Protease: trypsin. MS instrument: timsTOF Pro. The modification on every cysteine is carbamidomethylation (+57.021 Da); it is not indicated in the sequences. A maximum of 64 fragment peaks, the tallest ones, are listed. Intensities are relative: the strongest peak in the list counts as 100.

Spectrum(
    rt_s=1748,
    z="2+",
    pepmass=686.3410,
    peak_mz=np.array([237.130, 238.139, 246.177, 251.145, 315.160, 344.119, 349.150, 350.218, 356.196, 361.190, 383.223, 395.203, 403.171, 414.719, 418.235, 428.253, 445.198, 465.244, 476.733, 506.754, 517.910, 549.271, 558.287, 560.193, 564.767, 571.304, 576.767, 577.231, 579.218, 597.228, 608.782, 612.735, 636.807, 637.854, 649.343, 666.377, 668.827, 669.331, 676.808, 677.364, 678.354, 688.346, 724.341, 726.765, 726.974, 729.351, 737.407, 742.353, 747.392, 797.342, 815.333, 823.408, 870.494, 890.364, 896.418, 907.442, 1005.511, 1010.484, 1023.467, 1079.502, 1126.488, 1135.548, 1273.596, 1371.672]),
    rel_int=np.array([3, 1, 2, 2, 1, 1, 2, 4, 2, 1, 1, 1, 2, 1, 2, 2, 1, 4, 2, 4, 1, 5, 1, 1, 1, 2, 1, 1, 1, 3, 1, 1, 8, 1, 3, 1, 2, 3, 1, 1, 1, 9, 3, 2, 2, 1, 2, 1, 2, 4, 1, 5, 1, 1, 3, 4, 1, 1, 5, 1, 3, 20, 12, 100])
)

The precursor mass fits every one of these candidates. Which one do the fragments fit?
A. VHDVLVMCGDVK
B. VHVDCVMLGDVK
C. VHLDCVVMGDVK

Option C, VHLDCVVMGDVK. b and y ions matched: 5 for A, 5 for B and 11 for C.

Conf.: confident
Ions assigned:
y2: 246.177
y4: 418.235
y5: 549.271
y8: 907.442
y10: 1135.548
y11^2: 636.807
b3: 350.218
b4: 465.244
b6: 724.341
b7: 823.408
b10: 1126.488
prec: 1371.672